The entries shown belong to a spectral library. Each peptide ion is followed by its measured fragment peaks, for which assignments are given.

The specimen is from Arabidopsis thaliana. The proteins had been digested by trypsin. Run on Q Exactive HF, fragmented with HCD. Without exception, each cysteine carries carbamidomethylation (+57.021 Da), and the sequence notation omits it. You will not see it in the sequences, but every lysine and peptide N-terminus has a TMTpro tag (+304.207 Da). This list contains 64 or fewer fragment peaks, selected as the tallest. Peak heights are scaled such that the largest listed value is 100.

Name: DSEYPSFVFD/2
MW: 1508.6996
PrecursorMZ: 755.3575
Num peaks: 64
102.056 7 E immonium
103.055 4
110.071 3
120.076 4
120.081 100 F immonium
136.076 31 Y immonium
159.092 4
167.081 16
169.061 5
175.119 7
185.092 7
191.118 3
199.108 17
201.087 4
201.123 4
213.087 4
219.149 7
219.689 10
227.103 56
229.119 4
230.170 11
232.177 3
245.077 4
281.113 11 y2
284.087 5
284.124 5
298.139 38
298.156 3
301.780 4
305.214 8 cleaved tag
312.154 3
314.150 4 int. PSF-H2O
316.149 4
321.209 3
332.160 6 int. PSF
340.113 3
342.130 5
376.250 4
388.287 4
399.151 11
417.212 4
420.240 6 b1
445.206 4
451.320 46
507.275 3 b2
528.193 18
548.372 6
564.403 27
597.004 3
599.230 11
608.320 5 a3
622.318 4
636.315 30 b3
675.438 4
693.445 12
750.363 3
751.361 10
764.484 20
771.382 11 a4
799.378 42 b4
911.562 7
965.450 20 b6-H2O
983.466 9 b6
1130.547 3 b7
Posterior probability: 99%